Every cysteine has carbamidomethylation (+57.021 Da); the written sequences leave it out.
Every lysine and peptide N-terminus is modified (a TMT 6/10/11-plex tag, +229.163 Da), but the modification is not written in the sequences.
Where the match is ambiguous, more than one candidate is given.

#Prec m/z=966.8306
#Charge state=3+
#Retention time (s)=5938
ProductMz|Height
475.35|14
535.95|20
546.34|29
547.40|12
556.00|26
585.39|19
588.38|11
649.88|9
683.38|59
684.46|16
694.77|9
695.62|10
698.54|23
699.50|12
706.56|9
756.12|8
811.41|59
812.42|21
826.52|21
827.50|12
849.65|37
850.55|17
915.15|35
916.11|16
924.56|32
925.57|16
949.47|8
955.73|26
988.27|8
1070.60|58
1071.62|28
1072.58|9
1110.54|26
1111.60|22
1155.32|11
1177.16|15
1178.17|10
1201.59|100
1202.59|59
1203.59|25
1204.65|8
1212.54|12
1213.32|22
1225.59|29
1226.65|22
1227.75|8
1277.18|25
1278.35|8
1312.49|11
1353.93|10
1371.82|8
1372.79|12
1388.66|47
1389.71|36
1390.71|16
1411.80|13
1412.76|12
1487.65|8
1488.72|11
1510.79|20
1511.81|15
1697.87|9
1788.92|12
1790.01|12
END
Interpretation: LNQLQEDMPLVYDWLQHAQATR
How sure: 99%
Modifications: only the fixed ones; Formula: C126[13C]4H201N34[15N]O38S; Precursor error: +0.1 ppm; Explained intensity: 80%; Bond coverage: 15 of 21; Neutral mass: 2897.470 Da
Ion assignments: 475.35 y4 | 535.95 b7^2 | 546.34 y5 | 547.40 y5 isotope | 556.00 y9^2 | 585.39 b3 | 683.38 y6 | 684.46 y6 isotope | 694.77 y11^2 | 698.54 b4 | 699.50 b4 isotope | 706.56 b10^2 | 756.12 b11^2 | 811.41 y7 | 812.42 y7 isotope | 826.52 b5 | 827.50 b5 isotope | 849.65 y14^2 | 915.15 y15^2 | 924.56 y8 | 925.57 y8 isotope | 988.27 b14^2 | 1070.60 b7 | 1071.62 b7 isotope | 1110.54 y9 | 1111.60 y9 isotope | 1177.16 b17^2 | 1201.59 b8 | 1202.59 b8 isotope | 1212.54 b18^2 or y20-18^2 | 1225.59 y10 | 1226.65 y10 isotope | 1312.49 b20^2 | 1353.93 b21-18^2 | 1388.66 y11 | 1389.71 y11 isotope | 1411.80 b10 | 1412.76 b10 isotope | 1487.65 y12 | 1510.79 b11 | 1511.81 b11 isotope | 1697.87 y14 | 1788.92 b13 | 1790.01 b13 isotope

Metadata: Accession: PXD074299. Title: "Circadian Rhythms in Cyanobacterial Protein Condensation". This one is from Synechococcus elongatus PCC 7942 = FACHB-805. Recorded for this sample: strain: PCC 7942; time: dawn; extract: insoluble pellet fraction. Cleavage enzyme: trypsin. The instrument in this experiment was Orbitrap Fusion Lumos; ions were fragmented by CID. Expect fragment mass errors of up to 0.5 m/z.